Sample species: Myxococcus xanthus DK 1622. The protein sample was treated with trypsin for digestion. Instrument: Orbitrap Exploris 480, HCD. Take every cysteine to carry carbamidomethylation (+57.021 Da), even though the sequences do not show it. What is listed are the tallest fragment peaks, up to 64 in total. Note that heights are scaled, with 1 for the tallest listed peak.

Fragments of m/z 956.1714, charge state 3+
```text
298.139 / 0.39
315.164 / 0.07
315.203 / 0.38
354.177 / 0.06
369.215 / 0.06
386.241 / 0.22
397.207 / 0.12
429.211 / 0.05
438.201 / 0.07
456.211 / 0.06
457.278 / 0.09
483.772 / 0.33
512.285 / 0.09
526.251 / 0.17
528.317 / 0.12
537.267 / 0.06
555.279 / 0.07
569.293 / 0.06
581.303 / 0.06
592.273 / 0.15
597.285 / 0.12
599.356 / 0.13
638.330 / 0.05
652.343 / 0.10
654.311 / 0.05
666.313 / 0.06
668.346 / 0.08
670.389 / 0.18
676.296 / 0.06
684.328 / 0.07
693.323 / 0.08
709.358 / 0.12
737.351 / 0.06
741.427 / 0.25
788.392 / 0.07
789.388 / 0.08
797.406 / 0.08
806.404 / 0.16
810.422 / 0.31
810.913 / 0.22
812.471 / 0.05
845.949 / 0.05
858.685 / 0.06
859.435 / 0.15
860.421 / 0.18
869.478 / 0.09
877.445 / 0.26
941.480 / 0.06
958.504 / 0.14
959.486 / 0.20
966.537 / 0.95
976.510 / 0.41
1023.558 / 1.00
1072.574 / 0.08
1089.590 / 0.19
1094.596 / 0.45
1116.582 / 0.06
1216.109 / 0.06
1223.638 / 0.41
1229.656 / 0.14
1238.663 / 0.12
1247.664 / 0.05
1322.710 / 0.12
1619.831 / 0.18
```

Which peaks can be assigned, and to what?
315.203 (y3+), 386.241 (y4+), 457.278 (y5+), 528.317 (y6+), 599.356 (y7+), 670.389 (y8+), 741.427 (y9+), 812.471 (y10+), 869.478 (y11+), 966.537 (y12+), 483.772 (y12++), 1023.558 (y13+), 512.285 (y13++), 1094.596 (y14+), 1223.638 (y15+), 1322.710 (y16+), 1619.831 (y19+), 810.422 (y19++), 845.949 (y20++), 315.164 (b3+), 429.211 (b4+), 592.273 (b5+), 693.323 (b6+), 806.404 (b7+), 877.445 (b8+), 976.510 (b9+), 1089.590 (b10+), 1247.664 (b12+), 369.215 (y4-NH3+), 298.139 (b3-NH3+), 676.296 (b6-NH3+), 788.392 (b7-H2O+), 859.435 (b8-H2O+), 860.421 (b8-NH3+), 958.504 (b9-H2O+), 959.486 (b9-NH3+), 1072.574 (b10-NH3+), 1229.656 (b12-H2O+), 397.207 (internal PEAV), 526.251 (internal PEAVE), 597.285 (internal PEAVEA)

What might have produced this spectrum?
TNVNYTLAVISAPEAVEAGPGAAAAAAAPAK (very high)

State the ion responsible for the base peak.
At m/z 1023.558: y13+, corresponding to the last 13 residues (GPGAAAAAAAPAK), charge 1+.